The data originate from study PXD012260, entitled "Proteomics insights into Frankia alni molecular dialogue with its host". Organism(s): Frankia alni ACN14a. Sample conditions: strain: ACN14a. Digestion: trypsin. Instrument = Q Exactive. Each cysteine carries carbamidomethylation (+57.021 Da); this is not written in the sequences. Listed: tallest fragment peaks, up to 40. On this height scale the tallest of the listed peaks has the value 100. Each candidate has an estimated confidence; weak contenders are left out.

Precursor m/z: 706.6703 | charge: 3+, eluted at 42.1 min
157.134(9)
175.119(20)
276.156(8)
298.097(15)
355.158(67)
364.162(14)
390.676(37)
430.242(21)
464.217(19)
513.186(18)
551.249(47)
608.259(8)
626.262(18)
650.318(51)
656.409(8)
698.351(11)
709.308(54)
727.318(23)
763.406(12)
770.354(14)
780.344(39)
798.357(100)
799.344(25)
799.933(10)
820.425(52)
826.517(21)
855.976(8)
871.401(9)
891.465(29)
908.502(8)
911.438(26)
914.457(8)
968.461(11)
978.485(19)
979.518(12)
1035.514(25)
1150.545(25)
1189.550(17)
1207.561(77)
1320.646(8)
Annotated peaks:
276.156	y2 +EK
464.217	y4 +GM
551.249	y5 +S
650.318	y6 +V
763.406	y7 +I
820.425	y8 +G
891.465	y9 +A
978.485	y10 +S
1035.514	y11 +G
1150.545	y12 +N[Deamidated]
1207.561	y13 +G
1320.646	y14 +I
298.097	b2 +HC
513.186	b5 +AGS
727.318	b7 +LT
364.162	b7++
798.357	b8 +A
911.438	b9 +I
968.461	b10 +G
1189.550	y13-H2O
608.259	b6-H2O
709.308	b7-H2O
355.158	b7-H2O++
780.344	b8-H2O
390.676	b8-H2O++
Top hit: HCAGSLTAIGN[Deamidated]GSAGIVSGMEK
Confidence: 0.99
Modified residues: deamidation on N11 | Formula: C86H144N26O32S2 | Theoretical neutral mass: 2116.9881 Da | Precursor mass error: +0.4 ppm | Intensity explained: 80% | From protein: Probable acetyl-CoA acetyltransferase (FRAAL3973, Q0RIQ2) | Protein positions: 85-106